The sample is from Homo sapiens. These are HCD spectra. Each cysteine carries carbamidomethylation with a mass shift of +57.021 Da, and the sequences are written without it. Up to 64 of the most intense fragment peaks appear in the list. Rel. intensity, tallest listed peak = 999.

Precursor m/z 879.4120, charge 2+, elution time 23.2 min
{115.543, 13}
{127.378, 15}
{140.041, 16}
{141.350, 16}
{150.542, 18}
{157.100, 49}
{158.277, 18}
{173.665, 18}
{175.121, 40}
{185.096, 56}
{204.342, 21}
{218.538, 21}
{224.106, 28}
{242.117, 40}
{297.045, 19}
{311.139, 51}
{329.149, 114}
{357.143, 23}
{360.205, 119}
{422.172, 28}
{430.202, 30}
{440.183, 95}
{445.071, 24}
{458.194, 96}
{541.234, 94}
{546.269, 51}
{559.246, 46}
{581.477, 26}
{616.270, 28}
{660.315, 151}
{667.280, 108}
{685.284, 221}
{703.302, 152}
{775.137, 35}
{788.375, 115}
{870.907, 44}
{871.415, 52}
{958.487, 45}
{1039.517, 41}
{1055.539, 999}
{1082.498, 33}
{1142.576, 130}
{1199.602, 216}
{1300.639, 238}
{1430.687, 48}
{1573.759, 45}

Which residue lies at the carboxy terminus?
Arginine (R)

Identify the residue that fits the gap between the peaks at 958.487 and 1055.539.
The gap amounts to 97.052; the matching residue is proline (P) at residue mass 97.053.

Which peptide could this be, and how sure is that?
1. PSGSETGSPGLQNGEGQR: 0.99

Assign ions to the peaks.
a2 157.10, y1 175.12, b2 185.10, b3-H2O 224.11, b3 242.12, b4-H2O 311.14, b4 329.15, y3 360.21, a5 430.20, b5-H2O 440.18, b5 458.19, b6-H2O 541.23, y5 546.27, b6 559.25, b7 616.27, y6 660.32, b8-H2O 685.28, b8 703.30, y7 788.38, parent-NH3++ 870.91, parent-NH3++ isotope 871.42, y9 958.49, y10 1055.54, y11 1142.58, y12 1199.60, y13 1300.64, y16 1573.76